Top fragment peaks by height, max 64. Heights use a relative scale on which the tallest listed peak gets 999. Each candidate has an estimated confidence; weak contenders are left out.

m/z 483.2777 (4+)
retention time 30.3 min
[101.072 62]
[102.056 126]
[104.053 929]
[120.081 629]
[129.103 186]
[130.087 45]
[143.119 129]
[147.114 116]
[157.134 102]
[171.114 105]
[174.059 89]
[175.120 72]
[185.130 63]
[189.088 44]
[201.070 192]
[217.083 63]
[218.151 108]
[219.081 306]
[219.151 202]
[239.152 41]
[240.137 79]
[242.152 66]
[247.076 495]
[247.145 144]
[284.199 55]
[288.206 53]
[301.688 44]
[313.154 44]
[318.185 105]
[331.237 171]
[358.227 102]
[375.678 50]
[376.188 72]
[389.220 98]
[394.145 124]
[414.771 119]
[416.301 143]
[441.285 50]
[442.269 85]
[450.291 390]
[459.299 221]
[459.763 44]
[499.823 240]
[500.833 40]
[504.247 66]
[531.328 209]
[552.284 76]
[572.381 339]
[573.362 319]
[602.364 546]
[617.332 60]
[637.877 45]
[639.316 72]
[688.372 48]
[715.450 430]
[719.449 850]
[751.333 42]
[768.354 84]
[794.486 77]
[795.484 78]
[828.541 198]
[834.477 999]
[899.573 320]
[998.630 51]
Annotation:
175.120  y_1
288.206  y_2
416.301  y_3
531.328  y_4
602.364  y_5
301.688  y_5^2
715.450  y_6
358.227  y_6^2
239.152  y_6^3
828.541  y_7
414.771  y_7^2
899.573  y_8
450.291  y_8^2
998.630  y_9
499.823  y_9^2
573.362  y_10^2
637.877  y_11^2
441.285  y_8-H2O^2
240.137  b_2-NH3
552.284  b_5-NH3
639.316  b_6-NH3
768.354  b_7-NH3
101.072  a_1
284.199  internal VAL
313.154  internal PTN
318.185  internal FVA
376.188  internal EFV
102.056  imm. E
120.081  imm. F
Candidate: QKPTNSEFVALLADKLR [near certain, 99%]
Elemental formula: C86H144N24O26
Calculated monoisotopic mass: 1929.0684 Da
Precursor error: +6.9 ppm
Cleavages seen: 11 of 16
Protein: Stage 0 sporulation protein A homolog (DEACI_1839, A0A8S0XBF9)
Organism: Acididesulfobacillus acetoxydans
Further peaks fit a co-eluting peptide: MDFLQLAK/2 at m/z 483.26, with y_1 147.114, y_2 218.151, b_2 247.076, y_3 331.237, b_3 394.145, y_5 572.381, y_6 719.449, y_7 834.477

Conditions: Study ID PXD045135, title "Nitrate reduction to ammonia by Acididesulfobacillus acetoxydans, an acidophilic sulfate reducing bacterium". Species of origin: Acididesulfobacillus acetoxydans. Acididesulfobacillus acetoxydans, an acidophilic sulfate reducer, was grown with nitrate or sulfate as electron acceptor to find enzymes of dissimilatory nitrate reduction to ammonium. Comparative proteomics of four biological replicates per condition was performed. Sample conditions: strain: DSM 29876; material: cells; medium: anoxic basal medium with glycerol and yeast extract; time: mid-exponential phase; treatment: nitrate as electron acceptor (20 mM nitrate). The enzyme used for digestion was trypsin. Note that the data were acquired on Orbitrap Exploris 480 with HCD fragmentation.